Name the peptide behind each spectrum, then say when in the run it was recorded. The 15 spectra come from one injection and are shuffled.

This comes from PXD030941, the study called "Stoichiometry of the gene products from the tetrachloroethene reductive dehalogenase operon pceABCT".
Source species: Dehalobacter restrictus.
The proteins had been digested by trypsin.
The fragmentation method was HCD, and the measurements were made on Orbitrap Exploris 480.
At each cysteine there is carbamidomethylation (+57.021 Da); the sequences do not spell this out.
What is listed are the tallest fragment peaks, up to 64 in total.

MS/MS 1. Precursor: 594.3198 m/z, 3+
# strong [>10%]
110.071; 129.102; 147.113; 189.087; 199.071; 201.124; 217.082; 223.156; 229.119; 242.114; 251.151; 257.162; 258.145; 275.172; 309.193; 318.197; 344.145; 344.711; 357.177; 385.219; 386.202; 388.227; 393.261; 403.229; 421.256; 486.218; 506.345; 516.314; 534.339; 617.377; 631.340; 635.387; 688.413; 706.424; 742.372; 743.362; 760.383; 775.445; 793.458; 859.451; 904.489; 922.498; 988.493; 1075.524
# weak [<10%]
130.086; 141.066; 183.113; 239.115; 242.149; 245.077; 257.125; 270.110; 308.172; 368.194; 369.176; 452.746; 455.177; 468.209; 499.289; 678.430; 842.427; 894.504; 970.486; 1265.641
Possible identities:
1. HLGLITASEVEDLQQK, 0.99
Labelled peaks: y1 at 147.11, y2 at 275.17, y3 at 403.23, y4 at 516.31, y5 at 631.34, y6 at 760.38, y7 at 859.45, y8 at 988.49, y9 at 1075.52, b2 at 251.15, b3 at 308.17, b4 at 421.26, b5 at 534.34, b6 at 635.39, b6++ at 318.20, b7 at 706.42, b8 at 793.46, b9 at 922.50, b12 at 1265.64, y1-H2O at 129.10, y1-NH3 at 130.09, y2-H2O at 257.16, y2-NH3 at 258.15, y3-H2O at 385.22, y3-NH3 at 386.20, y4-NH3 at 499.29, y6-H2O at 742.37, y6-NH3 at 743.36, y7-NH3 at 842.43, y8-H2O at 970.49, b6-H2O at 617.38, b6-H2O++ at 309.19, b7-H2O at 688.41, b7-H2O++ at 344.71, b8-H2O at 775.45, b8-H2O++ at 388.23, b9-H2O at 904.49, b9-H2O++ at 452.75, a2 at 223.16, a4 at 393.26, a5 at 506.35, a7 at 678.43, a9 at 894.50, SE-CO internal at 189.09, SE-H2O internal at 199.07, EV-CO internal at 201.12, SE internal at 217.08, EV internal at 229.12, LQ internal at 242.15, ED internal at 245.08, QQ internal at 257.13, VED internal at 344.15, DLQ internal at 357.18, EDLQ internal at 486.22, imm. H at 110.07
RT: 58.6 min

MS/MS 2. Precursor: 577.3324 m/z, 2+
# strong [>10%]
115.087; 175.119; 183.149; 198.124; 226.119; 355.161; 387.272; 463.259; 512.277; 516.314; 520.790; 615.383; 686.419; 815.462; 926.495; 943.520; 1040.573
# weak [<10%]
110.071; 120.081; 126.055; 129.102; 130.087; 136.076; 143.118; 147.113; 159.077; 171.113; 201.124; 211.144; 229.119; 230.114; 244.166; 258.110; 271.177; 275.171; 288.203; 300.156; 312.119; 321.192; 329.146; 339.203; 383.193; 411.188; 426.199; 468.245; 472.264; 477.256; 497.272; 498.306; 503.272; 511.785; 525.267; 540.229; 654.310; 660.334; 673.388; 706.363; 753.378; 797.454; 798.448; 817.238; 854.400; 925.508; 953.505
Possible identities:
1. IPQEAVEVIR, 0.99
Labelled peaks: y1 at 175.12, y2 at 288.20, y3 at 387.27, y4 at 516.31, y5 at 615.38, y6 at 686.42, y7 at 815.46, y8 at 943.52, y8++ at 472.26, y9 at 1040.57, y9++ at 520.79, b2 at 211.14, b3 at 339.20, b4 at 468.25, y2-NH3 at 271.18, y4-H2O at 498.31, y7-H2O at 797.45, y8-H2O at 925.51, y8-NH3 at 926.50, y8-H2O++ at 463.26, y9-H2O++ at 511.79, y9-NH3++ at 512.28, b3-H2O at 321.19, a2 at 183.15, AV-CO internal at 143.12, AV internal at 171.11, PQ-CO internal at 198.12, VE-CO internal at 201.12, PQ internal at 226.12, VE internal at 229.12, QE-CO internal at 230.11, QE internal at 258.11, EAV internal at 300.16, QEA internal at 329.15, PQE internal at 355.16, PQEA internal at 426.20, PQEAV internal at 525.27, PQEAVE internal at 654.31
RT: 54.2 min

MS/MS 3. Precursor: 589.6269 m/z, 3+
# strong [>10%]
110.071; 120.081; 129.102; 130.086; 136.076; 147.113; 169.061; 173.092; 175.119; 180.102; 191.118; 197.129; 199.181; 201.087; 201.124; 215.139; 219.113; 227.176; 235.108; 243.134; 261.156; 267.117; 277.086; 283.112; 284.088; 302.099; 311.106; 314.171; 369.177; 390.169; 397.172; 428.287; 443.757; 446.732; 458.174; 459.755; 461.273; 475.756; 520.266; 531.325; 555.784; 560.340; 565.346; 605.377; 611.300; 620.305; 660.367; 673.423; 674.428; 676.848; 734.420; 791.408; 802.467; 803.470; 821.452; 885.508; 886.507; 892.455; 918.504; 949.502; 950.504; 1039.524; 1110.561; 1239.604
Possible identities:
1. EGDILEAFTMEEVKR, 0.99
Labelled peaks: y1 at 175.12, y4 at 531.33, y5 at 660.37, y6 at 791.41, y7 at 892.46, y7++ at 446.73, y8 at 1039.52, y8++ at 520.27, y9 at 1110.56, y9++ at 555.78, y10 at 1239.60, y10++ at 620.31, y11++ at 676.85, b3 at 302.10, y10-H2O++ at 611.30, b2-H2O at 169.06, b3-H2O at 284.09, b4-H2O at 397.17, LEA internal at 314.17, imm. F at 120.08
Probably co-isolated: LLM[+15.9949]ELVSLNK [z=2] - y1 at 147.11, b2 at 227.18, y2 at 261.16, y4 at 461.27, y5 at 560.34, y6 at 673.42, y7 at 802.47, y8 at 949.50
RT: 66.3 min

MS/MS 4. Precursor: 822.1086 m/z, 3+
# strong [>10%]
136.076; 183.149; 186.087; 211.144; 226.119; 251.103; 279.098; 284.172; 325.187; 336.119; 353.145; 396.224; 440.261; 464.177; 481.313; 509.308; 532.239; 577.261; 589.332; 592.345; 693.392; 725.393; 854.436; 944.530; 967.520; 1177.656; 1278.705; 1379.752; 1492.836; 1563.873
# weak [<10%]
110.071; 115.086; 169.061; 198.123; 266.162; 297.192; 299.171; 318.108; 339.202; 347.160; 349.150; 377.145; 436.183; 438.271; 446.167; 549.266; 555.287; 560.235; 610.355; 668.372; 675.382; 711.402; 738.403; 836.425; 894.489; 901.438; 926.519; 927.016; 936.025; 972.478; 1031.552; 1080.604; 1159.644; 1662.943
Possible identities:
1. DYGQLPQVALTTPILEGLDGVHK, 0.99
Labelled peaks: y2 at 284.17, y4 at 440.26, y5 at 555.29, y6 at 668.37, y7 at 725.39, y8 at 854.44, y9 at 967.52, y10 at 1080.60, y11 at 1177.66, y11++ at 589.33, y12 at 1278.71, y13 at 1379.75, y14 at 1492.84, y15 at 1563.87, y16 at 1662.94, y18++ at 944.53, b2 at 279.10, b3 at 336.12, b4 at 464.18, b5 at 577.26, b8 at 901.44, b9 at 972.48, y2-H2O at 266.16, y8-H2O at 836.43, y11-H2O at 1159.64, y14-NH3++ at 738.40, y18-NH3++ at 936.03, b3-H2O at 318.11, b4-H2O at 446.17, b5-NH3 at 560.24, a2 at 251.10, a4 at 436.18, a5 at 549.27, LP-CO internal at 183.15, GQ internal at 186.09, PQ-CO internal at 198.12, LP internal at 211.14, PQ internal at 226.12, GQL internal at 299.17, PQV internal at 325.19, QLP internal at 339.20, YGQ internal at 349.15, GQLP internal at 396.22, LPQV internal at 438.27, PQVAL internal at 509.31, PQVALT internal at 610.36, imm. H at 110.07, imm. Y at 136.08
RT: 73.6 min

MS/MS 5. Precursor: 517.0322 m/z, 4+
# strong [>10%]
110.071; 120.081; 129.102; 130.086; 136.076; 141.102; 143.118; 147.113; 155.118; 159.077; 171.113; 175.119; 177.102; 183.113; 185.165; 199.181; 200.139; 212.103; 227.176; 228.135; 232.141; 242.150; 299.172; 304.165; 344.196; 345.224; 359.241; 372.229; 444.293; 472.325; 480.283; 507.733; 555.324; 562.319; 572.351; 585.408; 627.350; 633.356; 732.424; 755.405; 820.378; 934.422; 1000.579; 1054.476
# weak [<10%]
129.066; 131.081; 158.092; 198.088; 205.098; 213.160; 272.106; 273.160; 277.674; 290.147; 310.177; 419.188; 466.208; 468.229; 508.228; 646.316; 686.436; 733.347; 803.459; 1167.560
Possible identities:
1. NIASGLAEATHSELVQVIGR, 0.99
Labelled peaks: y1 at 175.12, y2 at 232.14, y3 at 345.22, y4 at 444.29, y5 at 572.35, y9 at 1000.58, y14++ at 755.41, b2 at 228.14, b3 at 299.17, b7 at 627.35, y1-NH3 at 158.09, y5-NH3 at 555.32, a2 at 200.14, GLA internal at 242.15, imm. H at 110.07
Probably co-isolated: ASMLGAAAAAVASASAVK [z=3] - y1 at 147.11, b2 at 159.08, y6 at 562.32, y7 at 633.36, y8 at 732.42, y9 at 803.46
RT: 67.6 min

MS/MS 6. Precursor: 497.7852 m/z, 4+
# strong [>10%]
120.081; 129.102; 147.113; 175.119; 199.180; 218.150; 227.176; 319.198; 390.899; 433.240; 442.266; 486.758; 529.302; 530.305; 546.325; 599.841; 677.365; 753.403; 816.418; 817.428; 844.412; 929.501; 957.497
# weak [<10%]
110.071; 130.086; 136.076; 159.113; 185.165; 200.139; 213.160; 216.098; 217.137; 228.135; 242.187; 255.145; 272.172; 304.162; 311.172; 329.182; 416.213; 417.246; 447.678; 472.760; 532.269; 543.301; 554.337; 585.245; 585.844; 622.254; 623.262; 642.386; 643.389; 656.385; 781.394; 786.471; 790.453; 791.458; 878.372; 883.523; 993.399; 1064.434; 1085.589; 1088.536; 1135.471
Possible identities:
1. LIKPYLRPGCIMINTAK, 0.99
Labelled peaks: y1 at 147.11, y2 at 218.15, y3 at 319.20, y4 at 433.24, y5 at 546.33, y6 at 677.37, y7 at 790.45, y14++ at 817.43, b2 at 227.18, b10++ at 599.84, b11++ at 656.39, y1-H2O at 129.10, y1-NH3 at 130.09, y2-H2O at 200.14, y4-NH3 at 416.21, y5-NH3 at 529.30, y16-NH3++ at 929.50, a2 at 199.18, INT-H2O internal at 311.17, INT internal at 329.18, PYLR internal at 530.31, imm. Y at 136.08
RT: 56.9 min

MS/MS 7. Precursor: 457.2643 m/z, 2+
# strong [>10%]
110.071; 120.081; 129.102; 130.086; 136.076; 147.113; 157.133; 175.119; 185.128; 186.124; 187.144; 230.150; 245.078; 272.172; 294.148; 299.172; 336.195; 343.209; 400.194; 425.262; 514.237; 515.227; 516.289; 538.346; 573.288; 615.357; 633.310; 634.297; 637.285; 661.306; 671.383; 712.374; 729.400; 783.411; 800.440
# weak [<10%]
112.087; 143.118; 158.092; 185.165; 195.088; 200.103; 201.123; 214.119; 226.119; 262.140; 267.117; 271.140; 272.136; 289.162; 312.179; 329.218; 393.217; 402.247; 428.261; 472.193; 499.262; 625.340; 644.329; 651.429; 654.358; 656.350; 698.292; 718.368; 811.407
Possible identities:
1. LANVNINR, 0.99
Labelled peaks: y1 at 175.12, y2 at 289.16, y3 at 402.25, y4 at 516.29, y5 at 615.36, y6 at 729.40, y7 at 800.44, b2 at 185.13, b3 at 299.17, y1-NH3 at 158.09, y2-NH3 at 272.14, y4-NH3 at 499.26, y6-NH3 at 712.37, y7-NH3 at 783.41, a2 at 157.13, imm. R-NH3 at 112.09
Probably co-isolated: RQDNFADEVM[+15.9949]K [z=3] - y1 at 147.11, y2 at 294.15, y3 at 393.22, b3 at 400.19, b4 at 514.24, y5 at 637.29, b5 at 661.31
RT: 43.7 min

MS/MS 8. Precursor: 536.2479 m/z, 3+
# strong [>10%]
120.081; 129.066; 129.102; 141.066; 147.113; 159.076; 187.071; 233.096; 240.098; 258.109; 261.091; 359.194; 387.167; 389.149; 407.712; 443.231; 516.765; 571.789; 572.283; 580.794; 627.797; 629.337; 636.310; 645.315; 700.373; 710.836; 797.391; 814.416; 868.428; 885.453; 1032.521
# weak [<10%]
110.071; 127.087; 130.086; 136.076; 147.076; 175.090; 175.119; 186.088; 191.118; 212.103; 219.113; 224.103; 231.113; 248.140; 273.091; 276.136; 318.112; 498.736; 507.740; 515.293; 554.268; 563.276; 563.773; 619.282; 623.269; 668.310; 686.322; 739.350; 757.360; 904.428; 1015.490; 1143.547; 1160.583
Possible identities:
1. DAMEQFANANRPDK, 0.99
Labelled peaks: y1 at 147.11, y3 at 359.19, y4 at 515.29, y5 at 629.34, y6 at 700.37, y7 at 814.42, y7++ at 407.71, y8 at 885.45, y8++ at 443.23, y9 at 1032.52, y9++ at 516.77, y10 at 1160.58, y10++ at 580.79, y11++ at 645.32, y12++ at 710.84, b2 at 187.07, b3 at 318.11, y1-H2O at 129.10, y1-NH3 at 130.09, y7-NH3 at 797.39, y8-NH3 at 868.43, y9-NH3 at 1015.49, y10-NH3 at 1143.55, y10-H2O++ at 571.79, y10-NH3++ at 572.28, y11-H2O++ at 636.31, a2 at 159.08, AN internal at 186.09, FA-CO internal at 191.12, FA internal at 219.11, ME-CO internal at 233.10, EQ-H2O internal at 240.10, QF-CO internal at 248.14, EQ internal at 258.11, ME internal at 261.09, QF internal at 276.14, MEQ internal at 389.15, imm. F at 120.08
RT: 48.3 min

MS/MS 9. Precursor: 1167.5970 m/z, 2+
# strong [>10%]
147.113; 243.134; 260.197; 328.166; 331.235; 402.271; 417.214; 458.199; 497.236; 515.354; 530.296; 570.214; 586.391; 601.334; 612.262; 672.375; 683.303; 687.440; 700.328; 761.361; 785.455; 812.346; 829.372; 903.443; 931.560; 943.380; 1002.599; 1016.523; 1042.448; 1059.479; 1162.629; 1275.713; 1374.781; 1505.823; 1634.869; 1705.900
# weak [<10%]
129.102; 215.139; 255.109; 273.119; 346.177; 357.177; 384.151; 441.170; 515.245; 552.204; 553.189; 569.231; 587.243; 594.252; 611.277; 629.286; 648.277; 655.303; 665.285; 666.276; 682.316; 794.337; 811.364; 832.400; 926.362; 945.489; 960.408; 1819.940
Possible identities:
1. LENGTNAEMVICAPFTALAALK, 0.99
Labelled peaks: y1 at 147.11, y2 at 260.20, y3 at 331.24, y4 at 402.27, y5 at 515.35, y6 at 586.39, y7 at 687.44, y9 at 931.56, y10 at 1002.60, y11 at 1162.63, y12 at 1275.71, y13 at 1374.78, y14 at 1505.82, y15 at 1634.87, y16 at 1705.90, y17 at 1819.94, b2 at 243.13, b3 at 357.18, b5 at 515.25, b6 at 629.29, b7 at 700.33, b8 at 829.37, b9 at 960.41, b10 at 1059.48, y1-H2O at 129.10, b5-H2O at 497.24, b6-H2O at 611.28, b6-NH3 at 612.26, b7-H2O at 682.32, b7-NH3 at 683.30, b8-H2O at 811.36, b8-NH3 at 812.35, b9-NH3 at 943.38, b10-NH3 at 1042.45, a2 at 215.14, NGT-H2O internal at 255.11, NGT internal at 273.12, PFT-H2O internal at 328.17, PFT internal at 346.18, APFT internal at 417.21, PFTAL internal at 530.30, PFTALA internal at 601.33
RT: 75.7 min

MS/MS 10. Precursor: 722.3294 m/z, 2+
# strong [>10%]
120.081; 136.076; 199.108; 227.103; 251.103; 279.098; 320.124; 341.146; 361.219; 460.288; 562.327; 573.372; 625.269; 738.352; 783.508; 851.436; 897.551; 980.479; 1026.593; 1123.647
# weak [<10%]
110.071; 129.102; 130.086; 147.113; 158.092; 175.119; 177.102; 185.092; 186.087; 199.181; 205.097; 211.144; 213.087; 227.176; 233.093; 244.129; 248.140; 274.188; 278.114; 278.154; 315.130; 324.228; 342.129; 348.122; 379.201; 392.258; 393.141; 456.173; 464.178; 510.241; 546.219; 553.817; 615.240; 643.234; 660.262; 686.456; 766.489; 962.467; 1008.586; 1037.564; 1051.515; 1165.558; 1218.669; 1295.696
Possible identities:
1. DYNAELIDMTMK, 0.99
Labelled peaks: y1 at 147.11, y2 at 278.15, y3 at 379.20, y4 at 510.24, y5 at 625.27, y6 at 738.35, y7 at 851.44, y8 at 980.48, y9 at 1051.52, y10 at 1165.56, b2 at 279.10, b3 at 393.14, b4 at 464.18, y1-H2O at 129.10, y1-NH3 at 130.09, y8-H2O at 962.47, a2 at 251.10, NAE internal at 315.13, DMT internal at 348.12, imm. Y at 136.08
RT: 64.3 min

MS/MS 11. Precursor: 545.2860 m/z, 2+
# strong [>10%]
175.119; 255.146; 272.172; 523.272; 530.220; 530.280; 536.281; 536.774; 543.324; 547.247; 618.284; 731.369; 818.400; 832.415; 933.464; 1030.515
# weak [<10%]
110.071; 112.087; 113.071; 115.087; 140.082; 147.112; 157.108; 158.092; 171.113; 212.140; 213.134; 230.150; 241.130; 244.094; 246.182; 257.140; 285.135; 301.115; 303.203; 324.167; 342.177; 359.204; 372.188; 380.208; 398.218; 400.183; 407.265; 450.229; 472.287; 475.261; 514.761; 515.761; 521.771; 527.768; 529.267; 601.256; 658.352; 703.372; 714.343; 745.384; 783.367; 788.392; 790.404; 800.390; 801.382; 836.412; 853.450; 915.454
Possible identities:
1. RTSSDALSPR, 0.99
Labelled peaks: y1 at 175.12, y2 at 272.17, y3 at 359.20, y4 at 472.29, y5 at 543.32, y6 at 658.35, y7 at 745.38, y8 at 832.42, y9 at 933.46, b5 at 547.25, b6 at 618.28, b7 at 731.37, b8 at 818.40, b9 at 915.45, y1-H2O at 157.11, y1-NH3 at 158.09, y2-NH3 at 255.15, y3-NH3 at 342.18, b2-NH3 at 241.13, b5-NH3 at 530.22, b6-NH3 at 601.26, b7-NH3 at 714.34, b8-H2O at 800.39, a7 at 703.37, a8 at 790.40, prec-H2O++ at 536.28, prec-NH3++ at 536.77, imm. R-NH3 at 112.09
RT: 32.3 min

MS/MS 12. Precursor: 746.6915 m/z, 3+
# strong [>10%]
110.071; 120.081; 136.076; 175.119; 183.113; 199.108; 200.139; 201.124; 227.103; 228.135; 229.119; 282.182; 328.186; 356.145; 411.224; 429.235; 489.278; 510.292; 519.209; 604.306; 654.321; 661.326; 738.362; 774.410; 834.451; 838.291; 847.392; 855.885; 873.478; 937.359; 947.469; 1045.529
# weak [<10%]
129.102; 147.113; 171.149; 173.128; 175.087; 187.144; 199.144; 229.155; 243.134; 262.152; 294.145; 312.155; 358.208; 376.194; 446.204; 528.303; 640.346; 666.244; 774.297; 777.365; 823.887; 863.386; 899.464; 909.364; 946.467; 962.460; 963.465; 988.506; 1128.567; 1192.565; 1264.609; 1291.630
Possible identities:
1. VEVTVPEEYM[+15.9949]GDVIGDLNSR, 0.99
Labelled peaks: y1 at 175.12, y2 at 262.15, y3 at 376.19, y4 at 489.28, y5 at 604.31, y6 at 661.33, y7 at 774.41, y8 at 873.48, y9 at 988.51, y10 at 1045.53, y11 at 1192.57, y15++ at 855.89, b2 at 229.12, b3 at 328.19, b4 at 429.24, b5 at 528.30, y5-NH3++ at 294.15, y11-CH4SO at 1128.57, y12-CH4SO at 1291.63, y15-CH4SO++ at 823.89, b4-H2O at 411.22, b5-H2O at 510.29, a2 at 201.12, PE-CO internal at 199.11, LN-CO internal at 200.14, PE internal at 227.10, LN internal at 228.14, PEE internal at 356.15, PEEY internal at 519.21, PEEYM[+15.9949] internal at 666.24, imm. Y at 136.08
RT: 63.5 min

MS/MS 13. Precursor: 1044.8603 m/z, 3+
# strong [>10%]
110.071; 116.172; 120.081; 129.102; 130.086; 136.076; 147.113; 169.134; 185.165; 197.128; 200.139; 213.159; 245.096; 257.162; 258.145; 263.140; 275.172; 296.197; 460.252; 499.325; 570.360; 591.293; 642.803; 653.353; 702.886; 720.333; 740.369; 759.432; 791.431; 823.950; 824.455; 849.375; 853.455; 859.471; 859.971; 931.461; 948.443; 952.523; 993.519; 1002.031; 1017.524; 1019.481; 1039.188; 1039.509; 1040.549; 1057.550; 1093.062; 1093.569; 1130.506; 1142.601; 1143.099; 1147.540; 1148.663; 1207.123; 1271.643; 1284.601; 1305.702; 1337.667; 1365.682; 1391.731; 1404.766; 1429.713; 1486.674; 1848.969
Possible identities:
1. MGIGDVTRPLPPAVIEAMHQAVEEMGQQK, 0.99
Labelled peaks: y1 at 147.11, y2 at 275.17, y4 at 460.25, y5 at 591.29, y6 at 720.33, y7 at 849.38, y8 at 948.44, y9 at 1019.48, y10 at 1147.54, y11 at 1284.60, y11++ at 642.80, y13 at 1486.67, b10 at 1040.55, b13 at 1305.70, b13++ at 653.35, b14 at 1404.77, b14++ at 702.89, b15++ at 759.43, b16++ at 823.95, b17++ at 859.47, b18 at 1848.97, b19++ at 993.52, b20++ at 1057.55, b21++ at 1093.06, b22++ at 1142.60, b23++ at 1207.12, b24++ at 1271.64, b26++ at 1365.68, b27++ at 1429.71, y1-H2O at 129.10, y1-NH3 at 130.09, y2-H2O at 257.16, y2-NH3 at 258.15, y10-NH3 at 1130.51, prec-NH3+++ at 1039.19, VI-CO internal at 185.17, VI internal at 213.16, imm. H at 110.07, b16++ isotope at 824.46, b17++ isotope at 859.97, b21++ isotope at 1093.57, b22++ isotope at 1143.10
RT: 73.6 min

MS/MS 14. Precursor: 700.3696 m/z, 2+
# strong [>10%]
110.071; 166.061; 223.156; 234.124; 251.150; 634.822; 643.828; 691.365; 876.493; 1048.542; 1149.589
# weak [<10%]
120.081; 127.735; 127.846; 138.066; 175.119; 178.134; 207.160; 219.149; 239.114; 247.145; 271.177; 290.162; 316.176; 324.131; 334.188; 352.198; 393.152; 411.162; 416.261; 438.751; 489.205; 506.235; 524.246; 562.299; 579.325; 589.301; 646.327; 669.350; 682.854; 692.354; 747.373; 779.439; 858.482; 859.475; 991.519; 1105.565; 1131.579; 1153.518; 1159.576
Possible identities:
1. LHTGDPSIYGAIR, 0.99
Labelled peaks: y1 at 175.12, y4 at 416.26, y5 at 579.33, y7 at 779.44, y8 at 876.49, y8++ at 438.75, y9 at 991.52, y10 at 1048.54, y11 at 1149.59, y12++ at 643.83, b2 at 251.15, b3 at 352.20, b5 at 524.25, y2-NH3 at 271.18, y5-NH3 at 562.30, y8-H2O at 858.48, y8-NH3 at 859.48, y11-H2O at 1131.58, y12-H2O++ at 634.82, b3-H2O at 334.19, b5-H2O at 506.24, a2 at 223.16, prec-H2O++ at 691.37, HT internal at 239.11, HTGD internal at 411.16, PSIYGA internal at 589.30, imm. H at 110.07
RT: 51.3 min

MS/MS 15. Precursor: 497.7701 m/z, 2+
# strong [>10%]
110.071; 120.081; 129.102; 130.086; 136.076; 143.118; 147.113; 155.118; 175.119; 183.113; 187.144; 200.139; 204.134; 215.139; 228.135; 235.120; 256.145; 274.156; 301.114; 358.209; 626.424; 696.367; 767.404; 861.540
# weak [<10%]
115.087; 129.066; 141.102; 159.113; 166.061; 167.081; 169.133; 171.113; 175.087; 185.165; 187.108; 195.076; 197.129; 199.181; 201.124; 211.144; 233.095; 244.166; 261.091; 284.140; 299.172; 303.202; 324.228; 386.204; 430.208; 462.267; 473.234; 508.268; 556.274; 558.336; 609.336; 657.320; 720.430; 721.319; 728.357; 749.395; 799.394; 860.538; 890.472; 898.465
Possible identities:
1. NIASFLSSR, 0.99
Labelled peaks: y1 at 175.12, y4 at 462.27, y5 at 609.34, y6 at 696.37, y7 at 767.40, b2 at 228.14, b3 at 299.17, b4 at 386.20, y7-H2O at 749.40, a2 at 200.14, a4 at 358.21, imm. F at 120.08
RT: 59.1 min